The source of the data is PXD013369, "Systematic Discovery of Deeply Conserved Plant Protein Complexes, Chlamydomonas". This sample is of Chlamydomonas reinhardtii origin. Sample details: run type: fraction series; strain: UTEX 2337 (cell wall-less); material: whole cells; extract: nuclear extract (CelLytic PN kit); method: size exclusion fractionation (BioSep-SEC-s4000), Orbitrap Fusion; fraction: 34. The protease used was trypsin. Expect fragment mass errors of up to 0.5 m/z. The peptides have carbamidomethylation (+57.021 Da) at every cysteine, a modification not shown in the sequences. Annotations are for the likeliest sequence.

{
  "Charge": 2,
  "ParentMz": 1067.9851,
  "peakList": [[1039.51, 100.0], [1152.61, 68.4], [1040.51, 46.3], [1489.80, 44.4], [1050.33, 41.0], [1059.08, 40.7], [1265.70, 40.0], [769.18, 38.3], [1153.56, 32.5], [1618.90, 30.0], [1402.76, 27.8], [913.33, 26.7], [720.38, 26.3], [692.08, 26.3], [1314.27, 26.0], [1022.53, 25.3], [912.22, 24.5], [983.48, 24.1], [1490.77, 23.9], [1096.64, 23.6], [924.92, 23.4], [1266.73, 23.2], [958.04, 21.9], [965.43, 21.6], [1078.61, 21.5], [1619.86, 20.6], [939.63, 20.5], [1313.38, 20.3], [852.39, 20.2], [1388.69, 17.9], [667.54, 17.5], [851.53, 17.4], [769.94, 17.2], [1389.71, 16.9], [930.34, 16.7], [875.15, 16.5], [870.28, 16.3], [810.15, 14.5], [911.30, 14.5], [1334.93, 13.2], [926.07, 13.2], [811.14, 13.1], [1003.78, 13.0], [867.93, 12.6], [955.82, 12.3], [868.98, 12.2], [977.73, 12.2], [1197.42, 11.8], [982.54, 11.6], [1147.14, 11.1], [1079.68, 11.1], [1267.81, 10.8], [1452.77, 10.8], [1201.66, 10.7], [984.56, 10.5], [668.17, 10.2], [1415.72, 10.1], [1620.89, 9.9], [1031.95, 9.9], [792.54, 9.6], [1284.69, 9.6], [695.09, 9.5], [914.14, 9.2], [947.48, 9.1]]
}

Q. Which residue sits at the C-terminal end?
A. R = arginine.

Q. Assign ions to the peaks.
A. [(720.38, "y7"), (851.53, "y8"), (852.39, "b7-H2O"), (875.15, "y16^2"), (939.63, "y17^2"), (965.43, "b8-H2O or y9-NH3"), (982.54, "y9"), (983.48, "b8"), (984.56, "b8+i"), (1003.78, "y18^2"), (1022.53, "y10-NH3"), (1039.51, "y10"), (1040.51, "y10+i"), (1059.08, "prec-H2O^2"), (1078.61, "b9-H2O"), (1079.68, "b9-H2O+i"), (1096.64, "b9"), (1152.61, "y11"), (1265.70, "y12"), (1266.73, "y12+i"), (1284.69, "b11"), (1402.76, "y13"), (1415.72, "b12"), (1489.80, "y14"), (1490.77, "y14+i")]

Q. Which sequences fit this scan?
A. EKECVSHLIGMMGGSCALR
Probability correct: 0.99

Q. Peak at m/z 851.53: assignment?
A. m/z 851.53 is assigned as y8, that is, the last 8 residues (MGGSCALR), charge 1+.

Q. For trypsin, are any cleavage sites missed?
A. After K2; 1 in total.

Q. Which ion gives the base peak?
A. That's y10 at m/z 1039.51, in other words the last 10 residues (GMMGGSCALR), charge 1+.